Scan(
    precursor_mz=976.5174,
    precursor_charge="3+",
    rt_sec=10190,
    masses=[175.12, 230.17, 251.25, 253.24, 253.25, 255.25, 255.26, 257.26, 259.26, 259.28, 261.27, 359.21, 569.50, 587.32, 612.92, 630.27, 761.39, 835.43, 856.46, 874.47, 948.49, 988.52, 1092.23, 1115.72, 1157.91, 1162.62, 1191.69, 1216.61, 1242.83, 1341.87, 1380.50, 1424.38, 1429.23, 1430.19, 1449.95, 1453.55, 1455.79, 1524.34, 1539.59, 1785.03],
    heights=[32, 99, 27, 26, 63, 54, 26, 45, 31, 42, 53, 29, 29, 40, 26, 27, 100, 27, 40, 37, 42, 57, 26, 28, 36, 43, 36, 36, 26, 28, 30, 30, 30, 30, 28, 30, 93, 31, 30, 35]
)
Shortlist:
1. [+229.1629]-EIDSSLNIDQQPPVTLSGSALMNIR: probable, 90%
Mods: a TMT 6/10/11-plex tag on the N-terminus; Calculated monoisotopic mass: 2926.5273 Da; Precursor mass error: +1.1 ppm; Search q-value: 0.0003; Protein match: Vitellogenin domain-containing protein (MGAL_10B068583, A0A8B6DJL7); Location: 1348-1372; Protein's organism: Mytilus galloprovincialis; Precursor neutral mass: 2926.530 Da; Stretches of unproven order: I2-D3, I8-D9, P12-V14, T15-L16, S17-I24
What each peak is:
175.12	y1
948.49	y9
1162.62	y11
1455.79	y14
856.46	y16^2+
359.21	b1
587.32	b3
761.39	b5
874.47	b6
988.52	b7
1216.61	b9
230.17	intact tag

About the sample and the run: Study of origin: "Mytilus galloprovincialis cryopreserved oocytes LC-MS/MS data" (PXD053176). The sample under study is from Mytilus galloprovincialis. Sample details: material: oocytes; multiplexed conditions: seawater control, DMSO 1.5 M, ethylene glycol 1.5 M, each cryoprotectant with flash freezing or monitored slow freezing; fraction: 4. The digesting enzyme was trypsin. Data were collected on LTQ Orbitrap Elite.